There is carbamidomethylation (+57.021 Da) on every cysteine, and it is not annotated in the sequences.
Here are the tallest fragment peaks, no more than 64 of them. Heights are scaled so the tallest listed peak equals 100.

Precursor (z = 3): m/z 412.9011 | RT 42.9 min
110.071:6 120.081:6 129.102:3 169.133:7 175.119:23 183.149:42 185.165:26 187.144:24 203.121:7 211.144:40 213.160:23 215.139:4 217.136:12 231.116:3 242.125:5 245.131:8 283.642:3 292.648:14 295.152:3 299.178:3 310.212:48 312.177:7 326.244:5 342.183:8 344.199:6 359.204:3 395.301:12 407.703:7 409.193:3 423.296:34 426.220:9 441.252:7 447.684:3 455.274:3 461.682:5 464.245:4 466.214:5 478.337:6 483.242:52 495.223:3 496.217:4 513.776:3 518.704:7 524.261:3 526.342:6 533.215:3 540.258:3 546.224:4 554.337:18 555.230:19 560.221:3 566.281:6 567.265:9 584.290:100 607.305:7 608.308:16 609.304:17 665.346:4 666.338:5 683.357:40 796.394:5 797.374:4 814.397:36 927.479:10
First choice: PLVIMVTGNHR [very high]
PTMs: none | Elemental formula: C54H93N17O14S | Theoretical neutral mass: 1235.6809 Da | Backbone bonds with an ion: 9 of 10 | Protein's organism: Homo sapiens | Residues whose order the peaks leave open: P1-L2
Peak identities:
| m/z | ion |
|---|---|
| 584.290 | y5 |
| 483.242 | y4 |
| 310.212 | b3 |
| 183.149 | a2 |
| 683.357 | y6 |
| 211.144 | b2 |
| 814.397 | y7 |
| 423.296 | b4 |
| 185.165 | internal-LV-CO |
| 175.119 | y1 |
| 213.160 | internal-LV |
| 554.337 | b5 |
| 292.648 | y5++ |
| 395.301 | a4 |
| 217.136 | internal-IM-CO |
| 927.479 | y8 |
| 426.220 | y3 |
| 567.265 | y5-NH3 |
| 245.131 | internal-IM |
| 342.183 | y6++ |
| 203.121 | internal-MV-CO |
| 312.177 | y2 |
| 407.703 | y7++ |
| 344.199 | internal-VIM |
| 526.342 | a5 |
| 110.071 | immonium H |
| 566.281 | y5-H2O |
| 242.125 | y4++ |
| 326.244 | internal-LVI |
| 796.394 | y7-H2O |
| 466.214 | y4-NH3 |
| 797.374 | y7-NH3 |
| 665.346 | y6-H2O |
| 464.245 | y8++ |
| 295.152 | y2-NH3 |
| 409.193 | y3-NH3 |
| 231.116 | internal-MV |
| 283.642 | y5-H2O++ |
| 513.776 | y9++ |

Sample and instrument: The sample was sourced from Homo sapiens. Dissociation method: HCD.